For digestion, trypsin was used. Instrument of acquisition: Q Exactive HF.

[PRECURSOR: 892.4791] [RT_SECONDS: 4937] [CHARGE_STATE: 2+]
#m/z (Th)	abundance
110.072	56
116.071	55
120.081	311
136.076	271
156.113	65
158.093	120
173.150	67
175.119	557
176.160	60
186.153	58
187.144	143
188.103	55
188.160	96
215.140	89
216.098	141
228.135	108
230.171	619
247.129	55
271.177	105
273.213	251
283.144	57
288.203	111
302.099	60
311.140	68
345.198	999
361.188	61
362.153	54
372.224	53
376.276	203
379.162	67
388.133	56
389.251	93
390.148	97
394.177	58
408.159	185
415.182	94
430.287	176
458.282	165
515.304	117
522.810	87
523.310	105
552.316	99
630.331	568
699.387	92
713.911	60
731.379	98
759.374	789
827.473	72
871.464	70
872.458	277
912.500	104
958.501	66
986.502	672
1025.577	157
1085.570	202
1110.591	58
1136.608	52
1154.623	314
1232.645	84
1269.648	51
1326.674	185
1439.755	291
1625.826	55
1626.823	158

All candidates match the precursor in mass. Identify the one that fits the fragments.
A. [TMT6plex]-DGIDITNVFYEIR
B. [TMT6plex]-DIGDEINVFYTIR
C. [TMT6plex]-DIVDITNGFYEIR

The answer is B.

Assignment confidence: 0.99
Annotated peaks:
y1	175.119
y2	288.203
y3	389.251
y4	552.316
y5	699.387
y7	912.500
y8	1025.577
y9	1154.623
y10	1269.648
y11	1326.674
y12	1439.755
b1	345.198
b2	458.282
b3	515.304
b4	630.331
b5	759.374
b6	872.458
b7	986.502
b8	1085.570
b9	1232.645
y1-NH3	158.093
y2-NH3	271.177
y3-NH3	372.224
y9-H2O	1136.608
a2	430.287
a5	731.379
a7	958.501
internal-TI-CO	187.144
internal-TI	215.140
internal-IN	228.135
internal-FY-CO	283.144
internal-GDE	302.099
internal-FY	311.140
internal-NVF	361.188
internal-IGDE	415.182
immonium F	120.081
immonium Y	136.076
cleaved tag	230.171